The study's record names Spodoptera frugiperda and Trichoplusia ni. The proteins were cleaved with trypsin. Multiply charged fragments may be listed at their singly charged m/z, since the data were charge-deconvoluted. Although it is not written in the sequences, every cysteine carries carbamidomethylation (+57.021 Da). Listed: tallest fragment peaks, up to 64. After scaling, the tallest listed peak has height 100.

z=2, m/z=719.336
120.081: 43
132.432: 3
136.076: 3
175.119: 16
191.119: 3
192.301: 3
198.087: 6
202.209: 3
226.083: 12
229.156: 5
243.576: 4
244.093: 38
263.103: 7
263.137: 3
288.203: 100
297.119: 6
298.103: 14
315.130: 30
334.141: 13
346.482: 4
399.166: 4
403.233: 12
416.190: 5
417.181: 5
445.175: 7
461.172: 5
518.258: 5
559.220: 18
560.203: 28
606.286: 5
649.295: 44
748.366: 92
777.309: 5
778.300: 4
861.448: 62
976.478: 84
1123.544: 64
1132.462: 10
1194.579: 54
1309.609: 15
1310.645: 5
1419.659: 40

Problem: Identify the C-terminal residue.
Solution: The residue is arginine (R).

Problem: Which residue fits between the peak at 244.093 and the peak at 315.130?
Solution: The match is alanine (A): gap 71.037, residue mass 71.037.

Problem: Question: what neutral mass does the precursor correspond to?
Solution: 1436.657 Da, calculated as (m/z − 1.00728) × 2.

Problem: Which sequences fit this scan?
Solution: QDAFDIVMN(+0.98)DIR
Match probability: 0.99

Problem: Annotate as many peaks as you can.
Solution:
m/z 175.12: y(1)
m/z 288.20: y(2)
m/z 403.23: y(3)
m/z 518.26: y(4)
m/z 649.30: y(5)
m/z 748.37: y(6)
m/z 861.45: y(7)
m/z 976.48: y(8)
m/z 1123.54: y(9)
m/z 1194.58: y(10)
m/z 1309.61: y(11)
m/z 244.09: b(2)
m/z 315.13: b(3)
m/z 226.08: b(2)-H2O
m/z 297.12: b(3)-H2O
m/z 298.10: b(3)-NH3
m/z 445.18: b(4)-NH3
m/z 559.22: b(5)-H2O
m/z 560.20: b(5)-NH3
m/z 1132.46: b(10)-H2O
m/z 263.10: int. FD
m/z 334.14: int. DAF
m/z 461.17: int. VMN(+0.98)D
m/z 120.08: imm. F

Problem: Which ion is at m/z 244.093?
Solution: The signal at m/z 244.093 corresponds to b(2), namely the first 2 residues (QD), charge 1+.

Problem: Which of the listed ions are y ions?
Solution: y1, y2, y3, y4, y5, y6, y7, y8, y9, y10 and y11.

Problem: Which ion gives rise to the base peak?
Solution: Ion y(2) is the peak at m/z 288.203: the last 2 residues (IR), charge 1+.

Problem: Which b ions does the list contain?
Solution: b2 and b3.